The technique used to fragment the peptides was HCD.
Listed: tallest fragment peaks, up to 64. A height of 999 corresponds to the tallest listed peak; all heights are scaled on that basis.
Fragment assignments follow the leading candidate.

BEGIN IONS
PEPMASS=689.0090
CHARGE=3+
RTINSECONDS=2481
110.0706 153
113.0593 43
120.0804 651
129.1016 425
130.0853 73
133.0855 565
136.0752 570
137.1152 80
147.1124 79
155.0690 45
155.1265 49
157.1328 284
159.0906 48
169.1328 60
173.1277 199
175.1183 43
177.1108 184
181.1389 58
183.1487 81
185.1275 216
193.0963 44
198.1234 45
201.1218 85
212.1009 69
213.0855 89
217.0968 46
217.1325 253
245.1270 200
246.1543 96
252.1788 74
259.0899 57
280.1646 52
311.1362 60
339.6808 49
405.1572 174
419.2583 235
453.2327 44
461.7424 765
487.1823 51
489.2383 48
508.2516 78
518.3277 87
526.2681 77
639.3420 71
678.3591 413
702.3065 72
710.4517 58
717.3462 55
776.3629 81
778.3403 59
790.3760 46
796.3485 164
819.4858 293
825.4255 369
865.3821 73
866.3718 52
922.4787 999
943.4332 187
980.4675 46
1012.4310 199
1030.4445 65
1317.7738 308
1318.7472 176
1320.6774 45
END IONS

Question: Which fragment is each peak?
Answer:
147.1124 → y1 +K
419.2583 → y4 +GSK
518.3277 → y5 +V
678.3591 → y6 +C(cam)
339.6808 → y6 2+
825.4255 → y7 +F
922.4787 → y8 +P
461.7424 → y8 2+
796.3485 → b6
1030.4445 → b8 +FS
129.1016 → y1-H2O
130.0853 → y1-NH3
453.2327 → y8-NH3 2+
487.1823 → b4-H2O
778.3403 → b6-H2O
1012.4310 → b8-H2O
213.0855 → a2
173.1277 → internal-SL-CO
201.1218 → internal-SL
217.1325 → internal-PF-CO
245.1270 → internal-PF
311.1362 → internal-YF
405.1572 → internal-PFC(cam)
526.2681 → internal-KYFS
120.0804 → imm(F)
136.0752 → imm(Y)

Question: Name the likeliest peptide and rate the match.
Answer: (pyro)-QETYKYFSLPFC(cam)VGSKK, near certain, 99%

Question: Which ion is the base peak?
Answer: At m/z 922.4787 the ion is y8, which denotes the last 8 residues (PFCVGSKK), charge 1+.

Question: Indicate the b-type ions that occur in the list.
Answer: b6 and b8.